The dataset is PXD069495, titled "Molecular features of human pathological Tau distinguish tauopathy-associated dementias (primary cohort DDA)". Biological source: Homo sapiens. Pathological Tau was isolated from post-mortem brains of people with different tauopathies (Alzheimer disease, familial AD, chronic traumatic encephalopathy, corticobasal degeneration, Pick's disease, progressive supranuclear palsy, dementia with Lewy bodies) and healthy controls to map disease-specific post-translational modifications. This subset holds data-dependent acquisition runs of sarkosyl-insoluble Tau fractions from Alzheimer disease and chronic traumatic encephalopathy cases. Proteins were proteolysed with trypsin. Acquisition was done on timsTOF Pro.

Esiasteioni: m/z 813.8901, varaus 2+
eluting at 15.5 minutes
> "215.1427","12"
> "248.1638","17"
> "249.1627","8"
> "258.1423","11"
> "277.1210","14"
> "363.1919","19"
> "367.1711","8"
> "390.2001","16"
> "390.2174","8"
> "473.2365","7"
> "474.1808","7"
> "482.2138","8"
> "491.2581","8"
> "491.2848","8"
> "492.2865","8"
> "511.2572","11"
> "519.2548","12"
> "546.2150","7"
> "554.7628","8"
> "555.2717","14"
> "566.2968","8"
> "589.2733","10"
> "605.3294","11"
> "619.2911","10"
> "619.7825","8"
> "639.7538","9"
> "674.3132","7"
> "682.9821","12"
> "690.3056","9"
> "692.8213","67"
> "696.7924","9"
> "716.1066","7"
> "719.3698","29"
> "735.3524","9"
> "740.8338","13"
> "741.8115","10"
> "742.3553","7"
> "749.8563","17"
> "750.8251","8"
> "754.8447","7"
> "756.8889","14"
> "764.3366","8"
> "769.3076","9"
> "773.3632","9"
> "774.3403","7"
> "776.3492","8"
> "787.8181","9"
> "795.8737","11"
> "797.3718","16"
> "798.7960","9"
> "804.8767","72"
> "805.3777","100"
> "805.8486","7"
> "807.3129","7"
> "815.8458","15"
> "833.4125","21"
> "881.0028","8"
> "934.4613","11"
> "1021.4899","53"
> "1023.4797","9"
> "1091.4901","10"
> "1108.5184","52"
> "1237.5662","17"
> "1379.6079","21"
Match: ELFESSTNNNKDTK (very strong)
Elemental formula: C67H107N19O28
Monoisotopic mass: 1625.7533 Da
Error: +7.6 ppm
Cleavages seen: 12 of 13
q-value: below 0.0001
Source protein: Unconventional myosin-VI (MYO6, Q9UM54)
Protein positions: 619-632
Explained peaks:
> "215.1427","12" (a2)
> "248.1638","17" (y2)
> "249.1627","8" (?)
> "258.1423","11" (?)
> "277.1210","14" (int FE)
> "363.1919","19" (y3)
> "367.1711","8" (?)
> "390.2001","16" (b3)
> "390.2174","8" (?)
> "473.2365","7" (?)
> "474.1808","7" (?)
> "482.2138","8" (?)
> "491.2581","8" (?)
> "491.2848","8" (y4)
> "492.2865","8" (?)
> "511.2572","11" (y9 2+)
> "519.2548","12" (b4)
> "546.2150","7" (?)
> "554.7628","8" (y10 2+)
> "555.2717","14" (?)
> "566.2968","8" (?)
> "589.2733","10" (?)
> "605.3294","11" (y5)
> "619.2911","10" (y11 2+)
> "619.7825","8" (?)
> "639.7538","9" (?)
> "674.3132","7" (?)
> "682.9821","12" (?)
> "690.3056","9" (b12 2+)
> "692.8213","67" (y12 2+)
> "696.7924","9" (?)
> "716.1066","7" (?)
> "719.3698","29" (y6)
> "735.3524","9" (?)
> "740.8338","13" (b13 2+)
> "741.8115","10" (?)
> "742.3553","7" (?)
> "749.8563","17" (?)
> "750.8251","8" (?)
> "754.8447","7" (?)
> "756.8889","14" (?)
> "764.3366","8" (?)
> "769.3076","9" (?)
> "773.3632","9" (?)
> "774.3403","7" (?)
> "776.3492","8" (b7-H2O)
> "787.8181","9" (?)
> "795.8737","11" (?)
> "797.3718","16" (?)
> "798.7960","9" (?)
> "804.8767","72" (prec-H2O 2+)
> "805.3777","100" (prec-NH3 2+)
> "805.8486","7" (?)
> "807.3129","7" (?)
> "815.8458","15" (?)
> "833.4125","21" (y7)
> "881.0028","8" (?)
> "934.4613","11" (y8)
> "1021.4899","53" (y9)
> "1023.4797","9" (?)
> "1091.4901","10" (y10-NH3)
> "1108.5184","52" (y10)
> "1237.5662","17" (y11)
> "1379.6079","21" (b12)